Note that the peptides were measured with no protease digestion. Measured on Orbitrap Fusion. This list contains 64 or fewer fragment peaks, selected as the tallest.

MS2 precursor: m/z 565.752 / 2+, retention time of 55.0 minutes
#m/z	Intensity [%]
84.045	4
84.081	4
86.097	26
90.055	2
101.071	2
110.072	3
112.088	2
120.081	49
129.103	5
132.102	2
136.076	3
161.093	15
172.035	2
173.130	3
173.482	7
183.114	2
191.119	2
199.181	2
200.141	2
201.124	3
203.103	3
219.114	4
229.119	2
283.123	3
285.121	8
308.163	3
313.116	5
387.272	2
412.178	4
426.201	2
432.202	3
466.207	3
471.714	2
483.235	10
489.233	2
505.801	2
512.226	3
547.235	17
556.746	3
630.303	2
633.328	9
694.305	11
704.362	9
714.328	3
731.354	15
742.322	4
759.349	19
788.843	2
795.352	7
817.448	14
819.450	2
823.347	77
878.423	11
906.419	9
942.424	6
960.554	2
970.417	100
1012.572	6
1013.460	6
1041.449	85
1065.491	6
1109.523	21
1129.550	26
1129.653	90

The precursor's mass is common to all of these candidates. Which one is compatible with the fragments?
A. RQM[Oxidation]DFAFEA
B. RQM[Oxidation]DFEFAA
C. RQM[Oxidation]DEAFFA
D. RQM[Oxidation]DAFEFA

Answer: B

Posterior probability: 99%
Interpreted peaks: 90.055: y1 +A, 161.093: y2 +A, 308.163: y3 +F, 432.202: b3 +RQM[Oxidation], 547.235: b4 +D, 694.305: b5 +F, 823.347: b6 +E, 412.178: b6++, 970.417: b7 +F, 1041.449: b8 +A, 483.235: b4-CH4SO, 630.303: b5-CH4SO, 759.349: b6-CH4SO, 906.419: b7-CH4SO, 512.226: b8-H2O++, 795.352: a6, 942.424: a7, 1013.460: a8, 556.746: p-H2O++, 191.119: internal-FA-CO, 219.114: internal-FA, 84.045: Imm-E-H2O, 101.071: Imm-Q, 112.088: Imm-R-NH3, 120.081: Imm-F